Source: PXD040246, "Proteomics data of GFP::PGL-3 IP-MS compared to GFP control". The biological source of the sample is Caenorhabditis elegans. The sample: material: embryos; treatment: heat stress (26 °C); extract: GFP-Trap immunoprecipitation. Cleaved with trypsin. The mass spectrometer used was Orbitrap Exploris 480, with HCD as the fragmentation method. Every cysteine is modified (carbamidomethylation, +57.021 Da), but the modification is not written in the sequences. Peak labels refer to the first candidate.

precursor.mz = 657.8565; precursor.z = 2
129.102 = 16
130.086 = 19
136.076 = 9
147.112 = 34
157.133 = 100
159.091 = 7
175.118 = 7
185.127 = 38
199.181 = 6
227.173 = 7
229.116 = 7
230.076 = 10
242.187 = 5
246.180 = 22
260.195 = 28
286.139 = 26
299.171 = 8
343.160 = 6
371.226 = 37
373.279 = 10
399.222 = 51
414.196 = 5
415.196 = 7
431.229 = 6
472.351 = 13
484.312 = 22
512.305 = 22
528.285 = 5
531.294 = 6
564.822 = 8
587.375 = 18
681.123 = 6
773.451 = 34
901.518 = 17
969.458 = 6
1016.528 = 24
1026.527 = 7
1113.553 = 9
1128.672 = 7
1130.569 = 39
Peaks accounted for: 147.11 -> y1 +K | 246.18 -> y2 +V | 472.35 -> y4 +LL | 587.38 -> y5 +D | 773.45 -> y6 +W | 901.52 -> y7 +Q | 1016.53 -> y8 +D | 1130.57 -> y9 +N | 185.13 -> b2 +AL | 299.17 -> b3 +N | 414.20 -> b4 +D | 129.10 -> y1-H2O | 130.09 -> y1-NH3 | 1113.55 -> y9-NH3 | 157.13 -> a2 | 199.18 -> int LL-CO | 227.17 -> int LL | 229.12 -> int DL | 230.08 -> int ND | 343.16 -> int LND | 415.20 -> int WDL | 159.09 -> imm(W)
Likeliest peptide: ALNDQWDLLVK
ID confidence: 99%
Chemical formula: C60H95N15O18; Theoretical neutral mass: 1313.6980 Da; Intensity explained: 63%; Backbone bonds with an ion: 8 of 10; Source protein: Spectrin alpha chain (spc-1, Q21408); Position in protein: 1597-1607; Organism: Caenorhabditis elegans; Neutral mass: 1313.698 Da; Order not shown by the fragments: A1-L2